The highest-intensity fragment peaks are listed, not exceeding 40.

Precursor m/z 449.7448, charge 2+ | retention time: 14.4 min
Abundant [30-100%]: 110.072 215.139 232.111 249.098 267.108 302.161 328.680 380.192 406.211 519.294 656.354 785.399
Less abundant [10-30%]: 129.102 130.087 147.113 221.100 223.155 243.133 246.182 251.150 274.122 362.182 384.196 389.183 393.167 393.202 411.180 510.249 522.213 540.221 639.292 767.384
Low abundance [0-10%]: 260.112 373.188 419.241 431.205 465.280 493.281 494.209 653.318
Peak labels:
Imm-H 110.072
y(1)-H2O+ 129.102
y(1)-NH3+ 130.087
y(1)+ 147.113
a(2)+ 215.139
internal HI-CO 223.155
b(2)+ 243.133
y(2)+ 246.182
internal EH-H2O 249.098
internal HI 251.150
internal EH 267.108
internal IC(cam) 274.122
y(5)++ 328.680
b(3)-H2O+ 362.182
internal IC(cam)V 373.188
b(3)+ 380.192
y(6)-H2O++ 384.196
y(3)-NH3+ 389.183
y(6)++ 393.202
y(3)+ 406.211
internal HIC(cam) 411.180
a(4)+ 465.280
b(4)+ 493.281
internal HIC(cam)V 510.249
y(4)+ 519.294
internal EHIC(cam) 540.221
b(5)+ 653.318
y(5)+ 656.354
y(6)-H2O+ 767.384
y(6)+ 785.399
Putative IDs:
#1 IEHIC(cam)VK (very high, 99%)
Modifications: carbamidomethylation on C5
Error: +0.9 ppm
Organism: Oryctolagus cuniculus
Neutral mass: 897.475 Da
Residues whose order the peaks leave open: none

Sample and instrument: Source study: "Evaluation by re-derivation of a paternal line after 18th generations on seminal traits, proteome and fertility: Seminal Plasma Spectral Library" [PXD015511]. The biological material was derived from Oryctolagus cuniculus. The sample: strain: paternal line R; material: seminal plasma; extract: 1D SDS-PAGE gel slices, in-gel trypsin digest. Protease used: trypsin. Measured on TripleTOF 5600.